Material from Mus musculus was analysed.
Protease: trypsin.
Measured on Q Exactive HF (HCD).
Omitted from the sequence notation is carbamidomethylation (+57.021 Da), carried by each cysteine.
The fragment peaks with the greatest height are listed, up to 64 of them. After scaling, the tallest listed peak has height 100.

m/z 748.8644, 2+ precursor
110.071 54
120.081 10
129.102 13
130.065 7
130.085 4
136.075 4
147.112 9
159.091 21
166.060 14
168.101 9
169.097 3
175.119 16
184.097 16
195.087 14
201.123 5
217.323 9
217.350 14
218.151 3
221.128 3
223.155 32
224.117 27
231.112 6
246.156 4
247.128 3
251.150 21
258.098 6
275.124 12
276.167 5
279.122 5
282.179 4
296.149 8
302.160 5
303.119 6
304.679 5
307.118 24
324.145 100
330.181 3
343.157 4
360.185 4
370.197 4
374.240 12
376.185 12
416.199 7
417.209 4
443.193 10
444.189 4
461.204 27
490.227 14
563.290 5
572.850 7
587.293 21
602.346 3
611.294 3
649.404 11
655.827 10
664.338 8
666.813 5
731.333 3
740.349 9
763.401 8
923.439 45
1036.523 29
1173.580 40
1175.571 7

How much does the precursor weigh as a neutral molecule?
1495.714 Da, which is the difference m/z − 1.00728 multiplied by 2.

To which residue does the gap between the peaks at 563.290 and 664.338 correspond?
Gap 101.048: threonine (T), residue mass 101.048.

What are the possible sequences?
#1 WHHICVTWTTR, confident

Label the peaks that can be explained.
110.071: imm(H)
159.091: imm(W)
175.119: y1
201.123: int. VT
223.155: int. HI-CO
247.128: int. HH-CO
251.150: int. HI
275.124: int. HH
276.167: y2
296.149: a2
324.145: b2
360.185: y3-NH3
443.193: b3-H2O
461.204: b3
490.227: int. TWTT
563.290: y4
587.293: y9 2+
655.827: y10 2+
664.338: y5
740.349: precursor-NH3 2+
763.401: y6
923.439: y7
1036.523: y8
1173.580: y9

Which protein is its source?
Neuronal pentraxin-1 (Nptx1, Q62443), residues 312 to 322.

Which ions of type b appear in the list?
b2 and b3.

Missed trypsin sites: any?
Missed sites: 0.

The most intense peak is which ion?
m/z 324.145 is due to b2, that is, the first 2 residues (WH), charge 1+.